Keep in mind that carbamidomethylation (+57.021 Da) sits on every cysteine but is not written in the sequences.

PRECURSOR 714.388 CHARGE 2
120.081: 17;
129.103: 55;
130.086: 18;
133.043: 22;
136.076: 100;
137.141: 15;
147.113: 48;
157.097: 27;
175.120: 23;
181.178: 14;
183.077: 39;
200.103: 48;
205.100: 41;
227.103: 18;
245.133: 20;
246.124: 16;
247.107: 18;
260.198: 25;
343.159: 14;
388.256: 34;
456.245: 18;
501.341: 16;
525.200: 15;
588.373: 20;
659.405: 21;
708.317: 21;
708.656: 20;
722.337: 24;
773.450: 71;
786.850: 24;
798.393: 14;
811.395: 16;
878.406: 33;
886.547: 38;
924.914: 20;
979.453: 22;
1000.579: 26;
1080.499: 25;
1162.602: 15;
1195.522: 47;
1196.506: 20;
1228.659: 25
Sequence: AQNNNINASIGALK
Reliability: 99%
Theoretical neutral mass: 1426.7528 Da; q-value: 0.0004; Neutral mass: 1426.761 Da; Order not fixed by the main ion series: A1-Q2, N5-I6, G11-A12
Annotated peaks:
- 773.450: y8
- 129.103: y1-H2O
- 147.113: y1
- 200.103: b2
- 183.077: b2-NH3
- 388.256: y4
- 1000.579: y10
- 1080.499: b11-NH3
- 260.198: y2
- 1228.659: y12
- 659.405: y7
- 588.373: y6
- 130.086: y1-NH3
- 501.341: y5

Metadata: Sample conditions: organism: Turritopsis sp; material: early stolon; treatment: mechanical injury. Proteins were cut into peptides with trypsin. Acquisition details: instrument LTQ Orbitrap, fragmentation HCD.